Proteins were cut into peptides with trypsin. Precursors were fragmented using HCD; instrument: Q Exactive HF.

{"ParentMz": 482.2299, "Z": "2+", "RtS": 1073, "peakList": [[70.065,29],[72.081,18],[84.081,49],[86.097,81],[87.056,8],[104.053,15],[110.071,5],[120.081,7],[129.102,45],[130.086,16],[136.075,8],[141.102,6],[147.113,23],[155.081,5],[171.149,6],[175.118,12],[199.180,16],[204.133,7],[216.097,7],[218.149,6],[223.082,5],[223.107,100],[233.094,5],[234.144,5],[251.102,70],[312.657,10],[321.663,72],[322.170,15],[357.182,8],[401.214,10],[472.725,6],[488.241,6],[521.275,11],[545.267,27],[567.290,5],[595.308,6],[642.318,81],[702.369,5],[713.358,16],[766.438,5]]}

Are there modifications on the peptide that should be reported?
No, there is none to report.

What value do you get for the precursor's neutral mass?
The value is 962.445 Da, the product of (m/z − 1.00728) and 2.

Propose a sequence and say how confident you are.
1) SYAPGSPER (prob. 0.99)

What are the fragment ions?
70.065 is immonium P | 136.075 is immonium Y | 155.081 is int. PG | 175.118 is y1 | 223.107 is a2 | 233.094 is b2-H2O | 251.102 is b2 | 312.657 is y6-H2O 2+ | 321.663 is y6 2+ | 357.182 is y7 2+ | 401.214 is y3 | 488.241 is y4 | 545.267 is y5 | 642.318 is y6 | 713.358 is y7

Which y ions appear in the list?
y1, y3, y4, y5, y6 and y7.

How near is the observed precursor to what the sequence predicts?
m/z calculated: 482.2302. Resulting error: -0.5 ppm.